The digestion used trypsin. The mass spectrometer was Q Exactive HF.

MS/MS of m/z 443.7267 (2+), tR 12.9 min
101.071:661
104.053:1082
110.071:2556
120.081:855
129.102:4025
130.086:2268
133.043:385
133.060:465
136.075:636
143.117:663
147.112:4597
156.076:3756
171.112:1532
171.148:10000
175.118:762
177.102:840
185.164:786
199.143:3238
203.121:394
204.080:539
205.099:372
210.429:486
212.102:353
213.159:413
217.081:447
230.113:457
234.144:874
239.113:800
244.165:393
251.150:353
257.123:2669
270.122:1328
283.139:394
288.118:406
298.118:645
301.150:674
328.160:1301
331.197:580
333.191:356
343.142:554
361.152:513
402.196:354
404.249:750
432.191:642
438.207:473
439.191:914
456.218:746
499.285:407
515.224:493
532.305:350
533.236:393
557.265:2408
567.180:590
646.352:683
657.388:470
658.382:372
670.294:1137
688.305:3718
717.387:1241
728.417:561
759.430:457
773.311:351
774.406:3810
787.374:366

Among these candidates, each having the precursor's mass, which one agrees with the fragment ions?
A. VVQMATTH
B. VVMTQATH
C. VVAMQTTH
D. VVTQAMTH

The answer is B, VVMTQATH. Matched b and y ions stand at 5 for A, 8 for B, 5 for C and 6 for D.

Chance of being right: 99%
What each peak is: 156.076 is y1, 257.123 is y2, 328.160 is y3, 456.218 is y4, 557.265 is y5, 688.305 is y6, 787.374 is y7, 199.143 is b2, 239.113 is y2-H2O, 438.207 is y4-H2O, 439.191 is y4-NH3, 670.294 is y6-H2O, 171.148 is a2, 212.102 is int(TQ-H2O), 230.113 is int(TQ), 283.139 is int(TQA-H2O), 301.150 is int(TQA), 343.142 is int(MTQ-H2O), 361.152 is int(MTQ), 402.196 is int(TQAT), 432.191 is int(MTQA), 101.071 is Imm-Q, 104.053 is Imm-M, 110.071 is Imm-H